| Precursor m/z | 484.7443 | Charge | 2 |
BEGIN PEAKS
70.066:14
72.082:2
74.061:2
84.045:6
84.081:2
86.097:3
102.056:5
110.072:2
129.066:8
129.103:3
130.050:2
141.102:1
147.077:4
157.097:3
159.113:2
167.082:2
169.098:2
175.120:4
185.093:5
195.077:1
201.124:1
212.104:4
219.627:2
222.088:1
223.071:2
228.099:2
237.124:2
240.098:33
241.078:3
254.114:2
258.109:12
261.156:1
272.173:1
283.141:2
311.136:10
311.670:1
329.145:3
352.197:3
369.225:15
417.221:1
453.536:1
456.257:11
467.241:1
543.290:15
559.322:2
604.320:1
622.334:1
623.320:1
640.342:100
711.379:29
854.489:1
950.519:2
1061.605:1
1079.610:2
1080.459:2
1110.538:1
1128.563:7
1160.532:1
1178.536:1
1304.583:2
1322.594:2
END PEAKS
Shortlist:
1. EQAPSSPPR (confidence 99%)
Mods: none | Monoisotopic mass: 967.4723 Da | Precursor error: +1.8 ppm | From protein: Receptor-type tyrosine-protein phosphatase F (PTPRF, P10586) | Residues: 410-418 | Organism: Homo sapiens | Observed mass: 967.474 Da
Fragment ions: 70.066 imm. P | 84.045 imm. E-H2O | 102.056 a1 | 141.102 AP-CO internal | 157.097 PS-CO internal | 167.082 PS-H2O internal | 169.098 AP internal | 175.120 y1 | 185.093 PS internal | 219.627 y4-H2O^2+ | 240.098 b2-H2O | 258.109 b2 | 272.173 y2 | 311.136 b3-H2O | 311.670 y6-H2O^2+ | 329.145 b3 | 352.197 y3-NH3 | 369.225 y3 | 456.257 y4 | 543.290 y5 | 622.334 y6-H2O | 623.320 y6-NH3 | 640.342 y6 | 711.379 y7

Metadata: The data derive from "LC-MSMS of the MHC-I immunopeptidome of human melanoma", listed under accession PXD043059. Biological source: Homo sapiens. The sample: extract: MHC class I immunoprecipitated peptides. No protease was added before measurement. Recorded on orbitrap.